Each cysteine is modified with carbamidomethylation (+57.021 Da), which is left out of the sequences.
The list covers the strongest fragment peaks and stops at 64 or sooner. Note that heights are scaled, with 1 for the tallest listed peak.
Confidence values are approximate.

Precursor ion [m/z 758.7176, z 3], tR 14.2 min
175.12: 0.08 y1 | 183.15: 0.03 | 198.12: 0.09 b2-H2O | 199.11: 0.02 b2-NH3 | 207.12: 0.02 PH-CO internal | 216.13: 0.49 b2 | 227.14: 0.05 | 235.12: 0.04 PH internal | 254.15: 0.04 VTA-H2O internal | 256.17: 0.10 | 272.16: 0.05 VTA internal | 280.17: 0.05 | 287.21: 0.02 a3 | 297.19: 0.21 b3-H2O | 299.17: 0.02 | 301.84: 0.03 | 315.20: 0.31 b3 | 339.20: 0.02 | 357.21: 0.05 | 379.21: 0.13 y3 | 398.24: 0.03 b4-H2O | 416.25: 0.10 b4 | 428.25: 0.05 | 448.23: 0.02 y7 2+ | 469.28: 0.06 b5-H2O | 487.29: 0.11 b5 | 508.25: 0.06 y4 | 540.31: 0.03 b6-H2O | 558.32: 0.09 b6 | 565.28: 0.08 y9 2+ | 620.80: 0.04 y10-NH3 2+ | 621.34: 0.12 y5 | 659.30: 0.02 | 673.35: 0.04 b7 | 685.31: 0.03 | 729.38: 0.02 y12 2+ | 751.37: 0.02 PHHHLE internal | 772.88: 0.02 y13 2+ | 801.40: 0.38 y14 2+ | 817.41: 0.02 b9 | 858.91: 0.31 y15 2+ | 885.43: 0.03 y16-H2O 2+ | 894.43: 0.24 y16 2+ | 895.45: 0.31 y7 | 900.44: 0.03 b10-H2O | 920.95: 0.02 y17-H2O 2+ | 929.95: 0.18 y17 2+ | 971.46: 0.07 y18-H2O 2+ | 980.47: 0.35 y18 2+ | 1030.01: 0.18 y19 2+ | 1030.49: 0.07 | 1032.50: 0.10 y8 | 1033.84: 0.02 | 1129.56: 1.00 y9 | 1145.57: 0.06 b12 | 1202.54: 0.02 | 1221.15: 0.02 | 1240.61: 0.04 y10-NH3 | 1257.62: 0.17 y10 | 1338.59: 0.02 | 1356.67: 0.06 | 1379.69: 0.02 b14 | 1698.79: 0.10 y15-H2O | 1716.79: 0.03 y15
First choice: SKVTAAN[Deamidated]GSTVQPHHHLEGFR
Assignment confidence: 99%
Chemical formula: C98H152N32O31
Calculated mass: 2273.1301 Da
Explained intensity: 90%
Cleavages seen: 16 of 20
Protein match: Catalase (SMACR_04557, A0A8S8ZIV8)
Position in protein: 622-642
Neutral mass: 2273.131 Da

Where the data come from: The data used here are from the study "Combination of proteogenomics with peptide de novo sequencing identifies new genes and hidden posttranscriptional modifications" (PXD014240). Species of origin: Sordaria macrospora. Recorded for this sample: strain: R19027 (wild type); genotype: wild type; genome: PRJNA391581; material: mycelium; time: 7 days; medium: BMM liquid medium; method: trypsin digestion, pH 8. The peptides come from proteins digested with trypsin.